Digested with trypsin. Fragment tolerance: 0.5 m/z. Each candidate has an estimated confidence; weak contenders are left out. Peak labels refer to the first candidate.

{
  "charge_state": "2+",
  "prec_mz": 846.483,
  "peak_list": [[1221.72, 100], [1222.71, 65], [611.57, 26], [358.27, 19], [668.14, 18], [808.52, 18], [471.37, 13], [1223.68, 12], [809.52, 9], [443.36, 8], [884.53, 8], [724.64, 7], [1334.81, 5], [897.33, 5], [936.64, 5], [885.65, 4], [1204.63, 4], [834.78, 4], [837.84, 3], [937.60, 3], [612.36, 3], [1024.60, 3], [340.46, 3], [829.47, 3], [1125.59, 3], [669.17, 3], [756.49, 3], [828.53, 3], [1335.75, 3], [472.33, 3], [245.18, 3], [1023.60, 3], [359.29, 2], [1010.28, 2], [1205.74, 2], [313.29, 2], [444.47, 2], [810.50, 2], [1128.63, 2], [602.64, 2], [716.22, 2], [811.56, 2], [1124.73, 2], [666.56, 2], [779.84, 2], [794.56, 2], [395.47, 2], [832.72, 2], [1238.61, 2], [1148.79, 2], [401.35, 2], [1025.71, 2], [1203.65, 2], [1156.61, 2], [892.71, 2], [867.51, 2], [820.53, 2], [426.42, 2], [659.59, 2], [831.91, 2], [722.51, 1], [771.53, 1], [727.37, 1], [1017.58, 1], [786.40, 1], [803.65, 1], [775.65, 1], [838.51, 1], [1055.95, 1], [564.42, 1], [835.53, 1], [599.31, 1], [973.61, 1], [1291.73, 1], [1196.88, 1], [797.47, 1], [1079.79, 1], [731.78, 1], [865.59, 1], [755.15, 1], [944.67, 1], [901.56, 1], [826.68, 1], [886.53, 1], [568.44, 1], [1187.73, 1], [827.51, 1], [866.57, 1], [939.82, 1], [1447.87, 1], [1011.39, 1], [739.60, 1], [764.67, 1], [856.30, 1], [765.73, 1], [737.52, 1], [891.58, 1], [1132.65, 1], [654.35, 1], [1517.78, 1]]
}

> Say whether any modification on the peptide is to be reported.
No, none.

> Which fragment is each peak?
y10	1221.72
y10 M+1	1222.71
y10²⁺	611.57
b3	358.27
y11²⁺	668.14
y6	808.52
b4	471.37
y6 M+1	809.52
a4	443.36
b8	884.53
y12²⁺	724.64
y11	1334.81
y7	936.64
b8 M+1	885.65
y10-NH3	1204.63
y7 M+1	937.60
b7	756.49
y11 M+1	1335.75
b4 M+1	472.33
b2	245.18
y8	1023.60
b3 M+1	359.29
y10-NH3 M+1	1205.74
b10	1128.63

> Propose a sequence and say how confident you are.
MILLPTSQPFYLLR - high, 99%